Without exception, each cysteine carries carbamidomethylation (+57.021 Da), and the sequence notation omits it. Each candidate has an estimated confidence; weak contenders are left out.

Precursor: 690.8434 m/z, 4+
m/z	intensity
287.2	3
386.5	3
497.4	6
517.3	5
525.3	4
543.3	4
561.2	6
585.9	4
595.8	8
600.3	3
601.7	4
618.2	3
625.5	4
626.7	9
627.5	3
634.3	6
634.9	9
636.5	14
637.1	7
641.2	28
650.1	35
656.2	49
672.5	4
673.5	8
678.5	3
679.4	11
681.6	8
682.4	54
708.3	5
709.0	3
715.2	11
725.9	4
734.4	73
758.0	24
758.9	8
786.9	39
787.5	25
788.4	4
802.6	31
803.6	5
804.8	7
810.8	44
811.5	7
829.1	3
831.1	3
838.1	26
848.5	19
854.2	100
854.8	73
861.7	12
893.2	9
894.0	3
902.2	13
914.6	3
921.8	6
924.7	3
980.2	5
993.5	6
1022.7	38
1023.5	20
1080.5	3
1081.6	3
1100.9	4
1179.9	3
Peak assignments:
y16²⁺	924.7
y17³⁺	650.1
y18²⁺	1022.7
y18³⁺	682.4
y19³⁺	715.2
y20³⁺	734.4
y21³⁺	758.0
y22²⁺	1179.9
y22³⁺	786.9
y23³⁺	810.8
y24³⁺	854.2
b6	561.2
b6-H2O	543.3
b14-H2O²⁺	679.4
Assignment: SIMASAGVPVIEGYHGEDQSNETLKK (0.90)
Modifications: none; Molecular formula: C118H190N32O42S; Theoretical neutral mass: 2759.3436 Da; Precursor error: +0.3 ppm; Matched intensity: 47%; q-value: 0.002

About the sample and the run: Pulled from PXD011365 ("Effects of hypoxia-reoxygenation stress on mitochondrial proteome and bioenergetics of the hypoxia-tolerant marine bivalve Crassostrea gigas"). The sample material stems from Magallana gigas. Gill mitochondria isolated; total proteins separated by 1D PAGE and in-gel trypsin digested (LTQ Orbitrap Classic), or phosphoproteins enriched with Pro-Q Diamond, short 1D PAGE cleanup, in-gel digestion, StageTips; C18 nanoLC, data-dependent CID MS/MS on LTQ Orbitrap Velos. The sample: material: gill mitochondria; extract: phosphoprotein-enriched mitochondrial proteins. Digestion enzyme: trypsin. Fragments were measured at unit resolution, so match them within 0.5 m/z.